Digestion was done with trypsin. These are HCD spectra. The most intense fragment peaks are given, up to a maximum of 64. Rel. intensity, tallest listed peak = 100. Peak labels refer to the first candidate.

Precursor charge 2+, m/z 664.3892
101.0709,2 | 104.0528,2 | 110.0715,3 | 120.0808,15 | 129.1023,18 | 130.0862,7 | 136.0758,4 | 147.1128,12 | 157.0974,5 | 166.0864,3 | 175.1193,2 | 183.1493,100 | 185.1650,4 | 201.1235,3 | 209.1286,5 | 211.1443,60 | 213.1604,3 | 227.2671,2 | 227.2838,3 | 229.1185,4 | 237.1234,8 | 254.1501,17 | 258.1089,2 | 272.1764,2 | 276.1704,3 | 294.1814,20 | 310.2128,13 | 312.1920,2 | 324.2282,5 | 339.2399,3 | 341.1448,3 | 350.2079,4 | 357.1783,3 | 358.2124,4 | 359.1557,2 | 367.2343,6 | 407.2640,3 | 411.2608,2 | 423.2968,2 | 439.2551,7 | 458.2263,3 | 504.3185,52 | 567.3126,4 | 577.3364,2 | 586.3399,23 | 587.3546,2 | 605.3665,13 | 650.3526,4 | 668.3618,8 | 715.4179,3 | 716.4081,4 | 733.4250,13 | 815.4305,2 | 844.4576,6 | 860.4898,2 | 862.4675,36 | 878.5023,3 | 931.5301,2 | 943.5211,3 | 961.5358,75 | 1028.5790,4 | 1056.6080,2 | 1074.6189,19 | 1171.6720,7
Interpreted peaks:
101.0709 → Imm-Q
120.0808 → Imm-F
129.1023 → a1
130.0862 → y1-NH3
147.1128 → y1
157.0974 → b1
183.1493 → internal-PI-CO
185.1650 → internal-IV-CO
201.1235 → internal-VE-CO
211.1443 → internal-PI
213.1604 → internal-IV
229.1185 → internal-VE
254.1501 → b2
258.1089 → internal-EQ
276.1704 → y2-H2O
294.1814 → y2
310.2128 → internal-PIV
312.1920 → internal-TPL
339.2399 → a3
341.1448 → internal-EQT-H2O
357.1783 → internal-VEQ
358.2124 → y6-H2O++
359.1557 → internal-EQT
367.2343 → b3
407.2640 → y3
439.2551 → internal-PIVE
458.2263 → internal-VEQT
504.3185 → y4
567.3126 → internal-PIVEQ
577.3364 → b5-H2O
586.3399 → y10++
587.3546 → y5-H2O
605.3665 → y5
668.3618 → internal-PIVEQT
715.4179 → y6-H2O
733.4250 → y6
844.4576 → y7-H2O
862.4675 → y7
943.5211 → y8-H2O
961.5358 → y8
1056.6080 → y9-H2O
1074.6189 → y9
1171.6720 → y10
Top hit: [+43.0058]-LPIVEQTPLFK
Assignment confidence: possible
Other possibilities: none in contention